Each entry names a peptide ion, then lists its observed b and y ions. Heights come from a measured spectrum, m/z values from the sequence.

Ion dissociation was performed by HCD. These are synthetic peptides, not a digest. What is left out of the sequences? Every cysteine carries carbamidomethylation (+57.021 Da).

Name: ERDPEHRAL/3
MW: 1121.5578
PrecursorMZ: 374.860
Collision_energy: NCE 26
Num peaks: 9
248.653 17 y4++
286.151 6 b2
359.240 14 y3
361.701 73 y6++
401.178 100 b3
496.299 57 y4
498.231 11 b4
625.342 19 y5
627.273 14 b5

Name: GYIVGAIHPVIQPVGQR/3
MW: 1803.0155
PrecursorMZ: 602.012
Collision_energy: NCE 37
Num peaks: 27
175.119 7 y1
221.092 35 b2
278.664 2 y5++
303.178 1 y2
334.176 18 b3
360.199 5 y3
399.235 1 y7++
459.267 2 y4
497.296 6 y9++
556.320 25 y5
561.303 1 b6
565.825 11 y10++
622.367 1 y11++
657.886 1 y12++
674.387 1 b7
684.379 7 y6
686.396 5 y13++
735.931 5 y14++
792.473 1 y15++
797.463 11 y7
811.446 1 b8
896.531 8 y8
993.584 100 y9
1130.643 9 y10
1243.727 1 y11
1314.764 1 y12
1371.786 1 y13

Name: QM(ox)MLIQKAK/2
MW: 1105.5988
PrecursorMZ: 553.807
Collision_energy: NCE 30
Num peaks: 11
147.113 91 y1
218.150 56 y2
276.101 23 b2
346.245 36 y3
416.260 7 y7++
474.303 57 y4
489.777 12 y8++
520.226 10 b4
587.388 100 y5
700.472 60 y6
831.512 95 y7

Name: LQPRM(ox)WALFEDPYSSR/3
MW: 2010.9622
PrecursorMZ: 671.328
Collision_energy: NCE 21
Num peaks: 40
175.119 1 y1
242.150 54 b2
262.151 1 y2
305.153 16 y5++
321.673 1 b5++
339.203 1 b3
349.183 3 y3
362.667 6 y6++
414.713 2 b6++
427.188 2 y7++
450.231 36 b7++
495.304 1 b4
500.722 17 y8++
506.773 34 b8++
512.246 3 y4
557.264 7 y9++
580.308 21 b9++
592.783 1 y10++
609.299 50 y5
642.339 1 b5
644.829 22 b10++
685.822 1 y11++
702.342 24 b11++
724.326 31 y6
750.869 1 b12++
828.419 1 b6
832.401 1 b13++
837.391 1 y13++
853.369 29 y7
875.917 1 b14++
885.917 100 y14++
899.456 11 b7
949.946 1 y15++
1000.437 24 y8
1012.540 12 b8
1113.521 10 y9
1159.608 2 b9
1184.558 1 y10
1288.651 1 b10
1403.678 3 b11